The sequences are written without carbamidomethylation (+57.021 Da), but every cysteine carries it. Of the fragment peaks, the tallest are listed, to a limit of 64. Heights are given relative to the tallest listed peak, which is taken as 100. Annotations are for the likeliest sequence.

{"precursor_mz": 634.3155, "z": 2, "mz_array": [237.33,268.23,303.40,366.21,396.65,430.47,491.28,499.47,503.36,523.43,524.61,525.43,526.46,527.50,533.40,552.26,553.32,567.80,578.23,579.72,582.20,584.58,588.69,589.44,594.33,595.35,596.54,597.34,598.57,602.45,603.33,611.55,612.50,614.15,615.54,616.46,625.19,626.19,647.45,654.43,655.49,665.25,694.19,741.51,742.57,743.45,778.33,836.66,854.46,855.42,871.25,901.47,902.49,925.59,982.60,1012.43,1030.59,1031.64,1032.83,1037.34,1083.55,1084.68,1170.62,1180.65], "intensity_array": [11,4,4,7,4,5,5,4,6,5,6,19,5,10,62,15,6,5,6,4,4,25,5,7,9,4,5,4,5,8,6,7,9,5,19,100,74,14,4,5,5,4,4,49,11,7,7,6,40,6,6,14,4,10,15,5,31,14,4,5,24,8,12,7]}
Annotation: y4 525.43, y5 +E 654.43, y6 +S 741.51, y7 +L 854.46, y8 +A 925.59, y9 +G 982.60, y10 +T 1083.55, y11 +S 1170.62, b6 527.50, y7-H2O 836.66, y10-H2O++ 533.40, b3-H2O 268.23, b7-H2O 596.54, a6 499.47, prec-H2O++ 625.19, y4 iso1 526.46, y6 iso1 742.57, y7 iso1 855.42, y10 iso1 1084.68
ID: PSTGALSEQYSK
Probability: 99%
Calculated monoisotopic mass: 1266.6092 Da
Precursor mass error: +5.7 ppm
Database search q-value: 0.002
Observed mass: 1266.616 Da
Termini: one end was not made by the enzyme
Residues the ladder does not order: Q9-K12

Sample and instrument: organism=Serendipita vermifera MAFF 305830. The sample: method: 2D LC-MS/MS, LTQ Orbitrap. Proteins were proteolysed with trypsin. Expect fragment mass errors of up to 0.5 m/z.